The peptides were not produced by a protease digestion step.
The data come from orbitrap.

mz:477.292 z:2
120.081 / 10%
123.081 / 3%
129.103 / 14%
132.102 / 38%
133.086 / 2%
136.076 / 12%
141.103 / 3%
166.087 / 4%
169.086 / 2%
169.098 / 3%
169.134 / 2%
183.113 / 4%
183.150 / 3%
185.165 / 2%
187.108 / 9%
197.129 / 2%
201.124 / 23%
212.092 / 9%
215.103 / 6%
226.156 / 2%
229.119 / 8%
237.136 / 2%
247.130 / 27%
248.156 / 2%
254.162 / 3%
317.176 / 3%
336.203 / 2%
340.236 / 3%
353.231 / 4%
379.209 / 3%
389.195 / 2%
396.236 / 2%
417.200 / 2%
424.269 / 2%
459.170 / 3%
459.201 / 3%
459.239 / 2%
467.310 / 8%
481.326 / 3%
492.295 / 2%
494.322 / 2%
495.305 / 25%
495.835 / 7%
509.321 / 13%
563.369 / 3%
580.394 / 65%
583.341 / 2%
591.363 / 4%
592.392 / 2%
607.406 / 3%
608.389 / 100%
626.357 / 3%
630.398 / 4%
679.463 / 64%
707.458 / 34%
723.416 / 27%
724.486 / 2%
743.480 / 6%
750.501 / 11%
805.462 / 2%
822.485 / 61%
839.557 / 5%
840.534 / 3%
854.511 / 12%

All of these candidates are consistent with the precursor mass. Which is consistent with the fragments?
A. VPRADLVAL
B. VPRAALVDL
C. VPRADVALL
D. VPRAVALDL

Answer: B
The number of matched b and y ions is 6 for A, 11 for B, 6 for C and 8 for D.

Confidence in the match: 99%
Marked peaks: {"y1": 132.102, "y2": 247.130, "y8": 854.511, "b2": 197.129, "b3": 353.231, "b4": 424.269, "b5": 495.305, "b5^2": 248.156, "b6": 608.389, "b7": 707.458, "b8": 822.485, "y2-H2O": 229.119, "y6-H2O": 583.341, "b3-NH3": 336.203, "b6-NH3": 591.363, "b8-NH3": 805.462, "a2": 169.134, "a5": 467.310, "a6": 580.394, "a7": 679.463, "internal VD-CO": 187.108, "internal VD": 215.103, "internal PR": 254.162, "internal PRAA": 396.236, "internal PRAAL": 509.321}